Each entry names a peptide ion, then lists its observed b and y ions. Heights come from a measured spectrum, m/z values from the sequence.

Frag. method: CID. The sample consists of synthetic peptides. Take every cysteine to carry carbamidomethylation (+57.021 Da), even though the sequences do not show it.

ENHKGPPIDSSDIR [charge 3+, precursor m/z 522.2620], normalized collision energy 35
175.119	23	y1
202.119	2	y3^2
244.093	9	b2
255.127	2	b4^2
288.203	999	y2
289.151	136	y5^2
332.164	5	b6^2
380.690	17	b7^2
381.152	17	b3
403.206	4	y7^2
403.230	4	y3
437.233	28	b8^2
451.733	16	y8^2
490.262	25	y4
494.746	65	b9^2
500.259	27	y9^2
509.247	25	b4
528.770	14	y10^2
538.262	23	b10^2
566.268	6	b5
577.294	54	y5
581.778	6	b11^2
592.817	32	y11^2
639.291	945	b12^2
661.347	82	y12^2
663.321	2	b6
692.321	82	y6
695.833	8	b13^2
718.368	11	y13^2
760.374	1	b7
805.405	15	y7
873.458	2	b8
902.458	15	y8
988.485	1	b9
1056.532	4	y10

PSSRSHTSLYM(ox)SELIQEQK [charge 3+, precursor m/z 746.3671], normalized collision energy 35
258.132	120	b5^2
272.124	34	b3
275.171	63	y2
323.182	12	y5^2
326.662	71	b6^2
377.186	39	b7^2
404.214	120	y3
420.702	140	b8^2
428.225	103	b4
444.245	106	y7^2
477.244	233	b9^2
487.761	125	y8^2
515.257	282	b5
532.273	569	y4
558.775	576	b10^2
561.279	171	y9^2
632.293	999	b11^2
642.811	346	y10^2
645.357	560	y5
652.316	329	b6
699.353	296	y11^2
740.330	822	b13^2
742.869	4	y12^2
753.364	123	b7
758.441	512	y6
793.393	178	y13^2
796.872	862	b14^2
840.396	266	b8
853.414	949	b15^2
861.922	158	y14^2
887.483	417	y7
905.438	131	y15^2
917.444	667	b16^2
953.480	270	b9
974.515	795	y8
981.965	949	b17^2
983.489	257	y16^2
1027.005	122	y17^2
1045.994	386	b18^2
1070.521	222	y18^2
1116.543	117	b10
1121.551	375	y9
1263.579	26	b11
1284.614	209	y10
1397.698	37	y11
1484.730	46	y12
1585.778	12	y13

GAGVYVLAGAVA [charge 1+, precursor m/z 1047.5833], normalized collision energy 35
317.182	1	y4
388.219	1	y5
448.219	4	b5
501.303	17	y6
547.287	17	b6
600.372	12	y7
660.372	45	b7
731.409	118	b8
763.435	6	y8
788.430	70	b9
859.467	524	b10
862.503	1	y9
919.525	1	y10
958.536	999	b11

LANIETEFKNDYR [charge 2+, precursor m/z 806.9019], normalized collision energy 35
299.171	61	b3
338.182	781	y2
412.255	19	b4
421.711	3	y6^2
453.209	31	y3
486.233	2	y7^2
536.757	14	y8^2
541.298	25	b5
567.252	117	y4
601.278	21	y9^2
638.314	3	b11^2
642.346	19	b6
657.820	80	y10^2
695.347	105	y5
714.841	154	y11^2
750.360	98	y12^2
771.388	41	b7
842.416	192	y6
918.457	34	b8
971.458	129	y7
1046.552	22	b9
1072.506	344	y8
1160.595	26	b10
1201.548	312	y9
1275.622	999	b11
1314.632	44	y10
1428.675	12	y11
1438.685	23	b12
1499.713	1	y12

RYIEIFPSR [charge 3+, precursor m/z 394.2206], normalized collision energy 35
175.119	4	y1
180.106	148	y3^2
217.132	5	b3^2
253.640	276	y4^2
262.151	57	y2
281.653	42	b4^2
310.182	92	y5^2
320.172	6	b2
338.195	149	b5^2
359.204	999	y3
374.703	10	y6^2
411.729	401	b6^2
431.245	1	y7^2
433.256	48	b3
460.255	11	b7^2
503.771	2	b8^2
506.272	236	y4
512.777	1	y8^2
562.298	245	b4
619.356	35	y5
675.382	528	b5
748.399	1	y6
822.451	55	b6
1024.546	1	y8

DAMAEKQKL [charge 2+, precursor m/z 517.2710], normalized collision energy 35
187.071	51	b2
260.197	236	y2
318.112	68	b3
323.200	14	y5^2
358.719	104	y6^2
388.255	92	y3
389.149	110	b4
424.239	233	y7^2
451.724	753	b8^2
459.758	999	y8^2
645.393	222	y5
646.286	110	b6
716.430	364	y6
774.345	849	b7
847.471	39	y7
902.440	333	b8
918.508	9	y8

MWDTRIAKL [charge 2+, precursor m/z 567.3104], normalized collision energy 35
260.197	107	y2
318.127	192	b2
331.234	67	y3
351.237	41	y6^2
402.197	62	b6^2
408.751	68	y7^2
433.154	137	b3
444.318	167	y4
501.763	999	b8^2
501.790	999	y8^2
600.419	32	y5
690.303	102	b5
701.467	275	y6
803.387	173	b6
816.494	506	y7
874.424	591	b7
1002.519	181	b8
1002.573	181	y8

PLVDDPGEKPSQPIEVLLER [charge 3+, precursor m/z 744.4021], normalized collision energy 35
211.144	11	b2
304.162	4	y2
310.213	30	b3
315.203	1	y5^2
417.246	13	y3
425.239	62	b4
436.266	1	y7^2
484.792	50	y8^2
530.330	19	y4
540.266	256	b5
548.822	3	y9^2
568.285	3	b11^2
592.338	3	y10^2
629.398	36	y5
632.314	28	b12^2
637.319	5	b6
640.864	37	y11^2
680.841	7	b13^2
694.341	8	b7
737.383	4	b14^2
758.441	64	y6
769.433	9	y13^2
797.944	4	y14^2
801.904	8	b15^2
823.383	47	b8
846.470	999	y15^2
851.438	9	b16^2
871.525	16	y7
903.983	120	y16^2
907.980	9	b17^2
951.478	32	b9
961.497	192	y17^2
964.522	5	b18^2
968.578	163	y8
1011.031	425	y18^2
1029.044	6	b19^2
1048.531	3	b10
1096.636	6	y9
1135.563	5	b11
1183.668	7	y10
1263.622	30	b12
1280.721	55	y11

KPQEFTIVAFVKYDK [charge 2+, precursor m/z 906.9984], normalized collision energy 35
262.140	8	y2
354.214	11	b3
425.203	168	y3
472.266	10	b8^2
483.256	15	b4
485.274	17	y8^2
507.785	12	b9^2
553.298	131	y4
581.319	23	b10^2
592.340	14	y10^2
630.325	60	b5
652.366	114	y5
694.900	17	b12^2
730.395	15	y12^2
731.372	51	b6
776.432	306	b13^2
794.424	112	y13^2
799.435	137	y6
833.946	993	b14^2
842.951	999	y14^2
844.456	202	b7
870.472	248	y7
943.525	141	b8
969.540	203	y8
1014.562	165	b9
1082.625	97	y9
1161.630	190	b10
1183.672	149	y10
1260.699	460	b11
1330.741	146	y11
1388.794	98	b12
1459.783	211	y12
1551.857	13	b13
1587.842	90	y13
1666.884	17	b14
1684.895	52	y14

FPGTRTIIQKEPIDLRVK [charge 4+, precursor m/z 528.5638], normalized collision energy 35
210.803	5	y5^3
245.128	29	b2
246.181	5	y2
258.187	109	y4^2
280.153	1	b5^2
302.150	2	b3
315.700	4	y5^2
323.862	1	y8^3
366.561	2	y9^3
372.242	3	y6^2
381.561	1	b10^3
387.219	34	b7^2
402.282	35	y3
403.198	8	b4
409.247	5	y10^3
420.769	111	y7^2
424.575	10	b11^3
443.761	9	b8^2
446.942	15	y11^3
456.926	9	b12^3
485.290	50	y8^2
494.621	46	b13^3
507.790	38	b9^2
515.366	82	y4
518.319	10	y13^3
532.963	2	b14^3
549.338	22	y9^2
559.299	4	b5
570.353	9	y14^3
570.658	9	b15^3
571.838	18	b10^2
613.367	61	y10^2
623.042	956	y16^3
630.393	55	y5
636.359	59	b11^2
655.393	999	y17^3
655.714	999	b17^3
660.346	9	b6
669.909	67	y11^2
684.885	9	b12^2
726.451	19	y12^2
741.427	6	b13^2
743.477	11	y6
773.430	9	b7
776.975	7	y13^2
798.941	145	b14^2
840.530	83	y7
855.483	2	b15^2
886.515	7	b8
933.533	1	b16^2
969.573	11	y8
1014.573	8	b9
1097.668	2	y9
1225.726	1	y10

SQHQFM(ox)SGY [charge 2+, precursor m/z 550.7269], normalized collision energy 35
182.081	426	y1
216.098	37	b2
239.103	222	y2
241.111	7	b4^2
326.135	381	y3
353.157	99	b3
388.163	26	b6^2
431.679	106	b7^2
443.182	62	y7^2
460.190	673	b8^2
473.170	226	y4
481.215	194	b4
507.211	17	y8^2
620.238	137	y5
628.284	353	b5
748.297	98	y6
775.319	999	b6
862.351	318	b7
885.356	91	y7
919.373	458	b8

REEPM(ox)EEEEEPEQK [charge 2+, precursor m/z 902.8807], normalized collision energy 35
275.171	46	y2
286.151	29	b2
404.214	6	y3
415.194	121	b3
501.267	583	y4
512.246	3	b4
523.708	3	b8^2
588.230	7	b9^2
630.309	114	y5
647.261	3	y10^2
652.751	29	b10^2
659.282	40	b5
695.788	2	y11^2
701.277	17	b11^2
759.352	116	y6
760.309	31	y12^2
765.799	5	b12^2
788.324	110	b6
824.830	2	y13^2
829.828	33	b13^2
888.395	96	y7
917.367	88	b7
1017.437	79	y8
1046.410	164	b8
1146.480	28	y9
1175.452	331	b9
1293.515	4	y10
1304.495	999	b10
1390.568	126	y11
1401.547	8	b11
1519.610	19	y12
1530.590	242	b12
1648.653	12	y13
1658.649	62	b13

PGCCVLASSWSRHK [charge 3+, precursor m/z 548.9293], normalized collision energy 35
155.081	6	b2
264.156	8	y4^2
284.172	33	y2
315.112	114	b3
357.196	56	y5^2
400.712	89	y6^2
440.273	90	y3
444.228	148	y7^2
475.143	133	b4
479.746	120	y8^2
527.305	615	y4
536.288	80	y9^2
574.211	303	b5
585.823	86	y10^2
665.838	394	y11^2
681.308	225	b12^2
687.295	300	b6
713.384	240	y5
745.853	574	y12^2
749.838	846	b13^2
774.364	999	y13^2
800.416	136	y6
845.364	68	b8
887.448	160	y7
932.396	53	b9
958.485	71	y8
1071.569	21	y9
1118.476	8	b10
1170.638	2	y10
1205.508	3	b11
1361.609	26	b12

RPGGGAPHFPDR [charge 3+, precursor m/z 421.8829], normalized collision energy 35
156.095	7	b3^2
175.119	295	y1
194.103	7	y3^2
213.116	10	b5^2
248.635	38	b6^2
254.161	15	b2
267.637	27	y4^2
290.146	25	y2
297.161	179	b7^2
311.183	17	b3
336.167	70	y5^2
365.691	981	b8^2
368.204	9	b4
384.693	208	y6^2
387.199	999	y3
420.212	1	y7^2
425.226	65	b5
439.225	415	b9^2
477.233	28	y9^2
487.751	33	b10^2
496.263	452	b6
505.744	28	y10^2
534.267	795	y4
545.265	424	b11^2
554.270	177	y11^2
593.315	262	b7
671.326	146	y5
730.374	149	b8
768.379	23	y6
877.443	5	b9
953.459	3	y9
1010.480	1	y10
1107.533	4	y11